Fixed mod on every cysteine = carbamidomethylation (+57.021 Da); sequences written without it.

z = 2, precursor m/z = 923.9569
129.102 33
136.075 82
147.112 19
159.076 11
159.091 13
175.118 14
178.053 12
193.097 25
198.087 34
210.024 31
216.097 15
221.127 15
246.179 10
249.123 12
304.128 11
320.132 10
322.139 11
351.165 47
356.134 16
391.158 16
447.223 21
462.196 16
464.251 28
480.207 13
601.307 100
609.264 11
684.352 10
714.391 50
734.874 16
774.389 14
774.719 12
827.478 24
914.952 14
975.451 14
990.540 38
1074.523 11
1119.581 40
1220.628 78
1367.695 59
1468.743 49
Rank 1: ASGYTFTEYIIHW(diox)VK (probable)
Formula: C88H123N19O25
Theoretical neutral mass: 1845.8938 Da
Intensity explained: 80%
Backbone bonds with an ion: 13 of 14
Annotated peaks: y1 +K = 147.11, y2 +V = 246.18, y3 +W(diox) = 464.25, y4 +H = 601.31, y5 +I = 714.39, y6 +I = 827.48, y7 +Y = 990.54, y8 +E = 1119.58, y9 +T = 1220.63, y10 +F = 1367.70, y10^2+ = 684.35, y11 +T = 1468.74, y11^2+ = 734.87, b2 +AS = 159.08, b3 +G = 216.10, b5 +YT = 480.21, y1-H2O = 129.10, y3-NH3 = 447.22, b3-H2O = 198.09, b5-H2O = 462.20, b6-H2O = 609.26, precursor-H2O^2+ = 914.95, int TF-CO = 221.13, int TF = 249.12, int GYT-H2O = 304.13, int GYT = 322.14, int HW(diox) = 356.13, Y immonium = 136.08, W immonium = 159.09

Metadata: Organisms in this study: Homo sapiens and Mus musculus. Enzymatic digestion was performed using trypsin. Instrument: Q Exactive.